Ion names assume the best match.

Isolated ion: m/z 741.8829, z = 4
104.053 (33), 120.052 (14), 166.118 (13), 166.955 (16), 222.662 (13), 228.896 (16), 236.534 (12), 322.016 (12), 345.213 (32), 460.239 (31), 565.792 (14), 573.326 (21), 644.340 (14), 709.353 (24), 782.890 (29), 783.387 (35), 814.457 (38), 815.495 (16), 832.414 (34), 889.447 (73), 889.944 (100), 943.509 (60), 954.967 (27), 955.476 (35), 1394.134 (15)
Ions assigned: 345.213 (y3+), 460.239 (y4+), 573.326 (y5+), 814.457 (y8+), 943.509 (y9+), 565.792 (b11++), 709.353 (b14++), 782.890 (b15++), 832.414 (b16++), 889.447 (b17++), 954.967 (b18++), 104.053 (immonium M), 783.387 (b15++ isotope), 889.944 (b17++ isotope), 955.476 (b18++ isotope)
Top hit: KKENGIGFNAATGEFVNMIEAGIIDPTK
Estimated confidence: highly likely, 90%
PTMs: none; Formula: C131H210N34O42S; Backbone bonds with an ion: 11 of 27; Measured neutral mass: 2963.502 Da; Residues the ladder does not order: K1-A11, T12-E14, A21-I23, P26-K28

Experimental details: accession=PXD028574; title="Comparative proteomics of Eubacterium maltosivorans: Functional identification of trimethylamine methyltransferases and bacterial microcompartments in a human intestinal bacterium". The sample derives from Eubacterium maltosivorans. Experimental condition: material: cells; medium: basal medium with 2.5 g/L peptone and 2.5 g/L yeast extract; treatment: carnitine; dose: 20 mM; time: late exponential phase. The proteins were cleaved with trypsin. Fragmentation: HCD; instrument: Orbitrap Exploris 480.